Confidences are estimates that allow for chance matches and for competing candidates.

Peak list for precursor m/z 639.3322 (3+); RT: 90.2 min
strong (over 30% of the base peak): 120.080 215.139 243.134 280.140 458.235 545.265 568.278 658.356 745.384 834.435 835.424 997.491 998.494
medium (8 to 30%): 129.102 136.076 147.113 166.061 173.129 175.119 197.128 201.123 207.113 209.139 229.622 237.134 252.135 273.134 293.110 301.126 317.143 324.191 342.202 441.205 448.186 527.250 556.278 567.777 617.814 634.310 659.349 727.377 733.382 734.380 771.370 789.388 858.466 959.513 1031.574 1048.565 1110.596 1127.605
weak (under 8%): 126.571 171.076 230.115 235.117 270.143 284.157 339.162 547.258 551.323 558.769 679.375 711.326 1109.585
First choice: EIVMTQSPATLSLSPGER (prob. 0.99)
Modified residues: none
Elemental formula: C81H138N22O29S
Calculated monoisotopic mass: 1914.9721 Da
Precursor error: +1.4 ppm
Explained intensity: 51%
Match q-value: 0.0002
Source protein: Immunoglobulin kappa variable 3D-7 (IGKV3D-7, A0A0C4DH55)
Position in protein: 24-41
Termini: one end was not made by the enzyme
Residues whose order the peaks leave open: E1-I2, M4-S7, P8-A9, P15-E17
Identified fragments: y1 = 175.119, y4 = 458.235, y4 2+ = 229.622, y5 = 545.265, y5 2+ = 273.134, y6 = 658.356, y7 = 745.384, y8 = 858.466, y9 = 959.513, y11 = 1127.605, b2 = 243.134, b3 = 342.202, b7 = 789.388, y4-NH3 = 441.205, y5-H2O = 527.250, y7-H2O = 727.377, y11-H2O = 1109.585, b3-H2O = 324.191, b5-H2O = 556.278, b7-H2O = 771.370, a2 = 215.139, LS-CO internal = 173.129, LS internal = 201.123, TQ internal = 230.115, PAT-H2O internal = 252.135, PAT internal = 270.143, TQS internal = 317.143, MTQS internal = 448.186, y11-H2O 13C = 1110.596

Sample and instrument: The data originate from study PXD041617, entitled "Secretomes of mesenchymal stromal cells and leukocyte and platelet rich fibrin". Origin (species): Homo sapiens. The study compares the secreted proteome of human bone marrow mesenchymal stromal cells with that of leukocyte- and platelet-rich fibrin, an established growth-factor therapy, in the context of wound healing and regeneration. Conditioned media from three donors per group were analysed by label-free quantitative proteomics, with an additional pooled sample per group. Sample details: material: L-PRF conditioned medium; extract: conditioned medium, 3 kDa ultrafiltration. Peptides were generated by digestion with trypsin. The mass spectrometer used was LTQ Orbitrap Elite, with HCD as the fragmentation method.